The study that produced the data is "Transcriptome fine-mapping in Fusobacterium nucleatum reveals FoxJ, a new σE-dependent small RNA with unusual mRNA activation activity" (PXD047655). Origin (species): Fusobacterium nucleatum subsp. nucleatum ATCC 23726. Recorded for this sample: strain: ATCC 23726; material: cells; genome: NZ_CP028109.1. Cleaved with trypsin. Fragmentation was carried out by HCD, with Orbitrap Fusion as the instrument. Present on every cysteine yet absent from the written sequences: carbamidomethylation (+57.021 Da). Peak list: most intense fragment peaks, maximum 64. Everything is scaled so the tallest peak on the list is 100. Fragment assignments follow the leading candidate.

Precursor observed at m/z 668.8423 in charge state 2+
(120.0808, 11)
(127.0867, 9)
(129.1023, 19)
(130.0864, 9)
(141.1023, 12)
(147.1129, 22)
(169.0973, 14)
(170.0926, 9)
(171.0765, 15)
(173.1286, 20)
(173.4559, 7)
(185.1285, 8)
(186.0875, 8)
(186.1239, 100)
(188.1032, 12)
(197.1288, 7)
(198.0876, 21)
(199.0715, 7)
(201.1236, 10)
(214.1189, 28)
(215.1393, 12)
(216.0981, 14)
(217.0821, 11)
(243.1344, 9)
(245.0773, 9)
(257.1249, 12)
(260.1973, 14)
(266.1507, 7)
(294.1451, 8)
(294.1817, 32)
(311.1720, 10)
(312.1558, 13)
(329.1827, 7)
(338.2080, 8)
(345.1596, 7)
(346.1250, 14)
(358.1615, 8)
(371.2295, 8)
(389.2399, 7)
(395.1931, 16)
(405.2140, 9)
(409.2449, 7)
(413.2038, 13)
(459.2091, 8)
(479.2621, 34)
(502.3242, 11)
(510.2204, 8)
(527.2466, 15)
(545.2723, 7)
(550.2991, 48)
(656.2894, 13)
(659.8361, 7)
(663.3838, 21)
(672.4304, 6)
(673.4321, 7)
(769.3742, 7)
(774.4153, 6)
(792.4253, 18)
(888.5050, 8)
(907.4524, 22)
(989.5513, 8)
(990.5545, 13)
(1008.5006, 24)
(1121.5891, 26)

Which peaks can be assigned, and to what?
mz,ion
147.1129,y1+ +K
294.1817,y2+ +F
479.2621,y4+ +GQ
550.2991,y5+ +A
663.3838,y6+ +I
792.4253,y7+ +E
907.4524,y8+ +D
1008.5006,y9+ +T
1121.5891,y10+ +L
216.0981,b2+ +QS
329.1827,b3+ +L
129.1023,y1-H2O+
130.0864,y1-NH3+
405.2140,y3-NH3+
774.4153,y7-H2O+
198.0876,b2-H2O+
199.0715,b2-NH3+
311.1720,b3-H2O+
312.1558,b3-NH3+
413.2038,b4-NH3+
527.2466,b5-H2O+
656.2894,b6-H2O+
769.3742,b7-H2O+
188.1032,a2+
659.8361,parent-H2O++
173.1286,internal-SL-CO
185.1285,internal-IA
186.0875,internal-GQ
197.1288,internal-LT-H2O
201.1236,internal-SL
215.1393,internal-LT
217.0821,internal-TD
243.1344,internal-EI
245.0773,internal-DE
257.1249,internal-AGQ
346.1250,internal-TDE
358.1615,internal-DEI
459.2091,internal-LTDE
120.0808,imm(F)

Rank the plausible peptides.
QSLTDEIAGQFK
Certainty: 99%
Alternative assignments: none close
Probably mixed in: NVMTSEGILELK, 2+, precursor 667.36. Ions: b2+ 214.1189, y2+ 260.1973, b3+ 345.1596, y3+ 389.2399, y4+ 502.3242, y6+ 672.4304, y8+ 888.5050, y9+ 989.5513